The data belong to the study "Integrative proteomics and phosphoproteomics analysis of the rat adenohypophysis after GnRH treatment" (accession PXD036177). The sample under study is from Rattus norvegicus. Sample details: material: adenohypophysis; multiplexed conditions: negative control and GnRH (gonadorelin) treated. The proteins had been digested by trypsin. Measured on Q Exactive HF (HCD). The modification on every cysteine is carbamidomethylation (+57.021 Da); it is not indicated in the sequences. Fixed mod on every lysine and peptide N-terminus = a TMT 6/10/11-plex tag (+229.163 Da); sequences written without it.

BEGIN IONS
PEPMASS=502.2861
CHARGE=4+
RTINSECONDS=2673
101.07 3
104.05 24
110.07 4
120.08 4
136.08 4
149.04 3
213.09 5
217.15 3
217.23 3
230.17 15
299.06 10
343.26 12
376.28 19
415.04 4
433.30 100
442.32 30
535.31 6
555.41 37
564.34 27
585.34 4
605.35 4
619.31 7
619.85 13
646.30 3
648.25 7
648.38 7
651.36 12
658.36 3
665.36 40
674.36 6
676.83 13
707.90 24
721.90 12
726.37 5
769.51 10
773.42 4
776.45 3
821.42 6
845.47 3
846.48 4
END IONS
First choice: IVLVDDRECLMGK
Est. probability: 99%
Modifications: only the fixed ones; Formula: C81[13C]8H154N20[15N]2O25S2; Theoretical neutral mass: 2005.1106 Da; Error: +2.3 ppm; Explained intensity: 71%; Bond coverage: 10 of 12; From protein: Phosphoribosylformylglycinamidine synthase (Pfas, D4AB17); Residues: 598-610; Taxon: Rattus norvegicus; Order not fixed by the main ion series: D6-E8
Ions assigned: y2 = 433.30 | b9^2+ = 665.36 | b3 = 555.41 | b2 = 442.32 | y3 = 564.34 | Imm-M = 104.05 | y1 = 376.28 | intact tag = 230.17 | y9^2+ = 676.83 | b10^2+ = 721.90 | b1 = 343.26 | b5 = 769.51 | y8^2+ = 619.31 | y10^2+ = 726.37 | b8^2+ = 585.34 | y2^2+ = 217.15